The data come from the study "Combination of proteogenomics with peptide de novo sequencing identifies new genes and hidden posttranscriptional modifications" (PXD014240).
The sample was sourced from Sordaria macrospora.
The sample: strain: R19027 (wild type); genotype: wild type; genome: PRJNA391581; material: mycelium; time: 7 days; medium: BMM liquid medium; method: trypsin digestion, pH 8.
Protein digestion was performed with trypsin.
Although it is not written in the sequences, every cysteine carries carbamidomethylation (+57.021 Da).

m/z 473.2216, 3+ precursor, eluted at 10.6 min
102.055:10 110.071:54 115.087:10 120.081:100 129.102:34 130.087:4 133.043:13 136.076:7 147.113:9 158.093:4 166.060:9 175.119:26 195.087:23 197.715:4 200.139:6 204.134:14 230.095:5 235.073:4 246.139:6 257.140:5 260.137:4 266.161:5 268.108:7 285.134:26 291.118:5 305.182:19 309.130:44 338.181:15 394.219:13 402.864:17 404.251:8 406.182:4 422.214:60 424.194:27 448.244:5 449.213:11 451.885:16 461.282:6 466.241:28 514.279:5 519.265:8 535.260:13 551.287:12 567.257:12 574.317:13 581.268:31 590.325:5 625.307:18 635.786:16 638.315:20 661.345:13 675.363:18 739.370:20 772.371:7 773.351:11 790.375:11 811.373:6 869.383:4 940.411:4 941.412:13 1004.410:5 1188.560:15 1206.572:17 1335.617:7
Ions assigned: 147.113: y1+, 204.134: y2+, 305.182: y3+, 404.251: y4+, 551.287: y5+, 638.315: y6+, 739.370: y7+, 195.087: b2+, 309.130: b3+, 422.214: b4+, 519.265: b5+, 260.137: b5++, 129.102: y1-H2O+, 130.087: y1-NH3+, 574.317: y6-CH4SO+, 675.363: y7-CH4SO+, 291.118: b3-H2O+, 394.219: a4+, 110.071: imm H, 133.043: imm C(cam)
Proposed sequence: GHNIPCTSM[Oxidation]VTGK (prob. 0.99)
Modifications: oxidation on M9 | Calculated mass: 1416.6490 Da | Precursor mass error: -4.2 ppm | Cleavages seen: 11 of 12 | Protein match: Pyrimidine-specific carbamoyl phosphate synthase-aspartate carbamoyl transferase (SMACR_00930, A0A8S8ZWV7) | Species: Sordaria macrospora | Measured neutral mass: 1416.643 Da